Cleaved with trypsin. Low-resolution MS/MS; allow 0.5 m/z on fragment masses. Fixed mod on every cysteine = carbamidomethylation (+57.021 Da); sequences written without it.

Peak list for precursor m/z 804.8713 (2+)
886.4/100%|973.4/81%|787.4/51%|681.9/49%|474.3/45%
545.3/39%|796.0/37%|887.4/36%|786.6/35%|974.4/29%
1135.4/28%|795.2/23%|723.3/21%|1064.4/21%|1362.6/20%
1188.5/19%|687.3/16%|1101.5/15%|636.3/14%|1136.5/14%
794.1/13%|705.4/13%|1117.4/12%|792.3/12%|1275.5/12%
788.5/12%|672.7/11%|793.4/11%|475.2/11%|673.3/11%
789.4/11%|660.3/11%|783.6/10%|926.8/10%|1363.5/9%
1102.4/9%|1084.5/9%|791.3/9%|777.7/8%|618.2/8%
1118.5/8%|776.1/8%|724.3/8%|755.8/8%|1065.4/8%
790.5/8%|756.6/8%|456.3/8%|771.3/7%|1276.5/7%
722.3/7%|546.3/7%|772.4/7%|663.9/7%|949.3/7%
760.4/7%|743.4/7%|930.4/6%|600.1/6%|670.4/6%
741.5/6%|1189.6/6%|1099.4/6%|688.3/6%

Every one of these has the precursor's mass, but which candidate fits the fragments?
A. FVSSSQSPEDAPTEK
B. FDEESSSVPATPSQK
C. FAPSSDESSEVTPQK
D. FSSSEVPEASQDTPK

Result: A, FVSSSQSPEDAPTEK. Matched b and y ions: 16 for A, 2 for B, 2 for C and 0 for D.

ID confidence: 99%
Fragment ions: 474.3 y(4), 545.3 y(5), 660.3 y(6), 886.4 y(8), 973.4 y(9), 1101.5 y(10), 1188.5 y(11), 1275.5 y(12), 1362.6 y(13), 681.9 y(13)++, 636.3 b(6), 723.3 b(7), 949.3 b(9), 1064.4 b(10), 1135.4 b(11), 456.3 y(4)-H2O, 771.3 y(7)-H2O, 1084.5 y(10)-NH3, 722.3 y(14)-H2O++, 618.2 b(6)-H2O, 705.4 b(7)-H2O, 1117.4 b(11)-H2O, 796.0 parent-H2O++, 475.2 y(4) 13C, 546.3 y(5) 13C, 724.3 b(7) 13C, 887.4 y(8) 13C, 974.4 y(9) 13C, 1065.4 b(10) 13C, 1102.4 y(10) 13C, 1118.5 b(11)-H2O 13C, 1136.5 b(11) 13C, 1189.6 y(11) 13C, 1276.5 y(12) 13C, 1363.5 y(13) 13C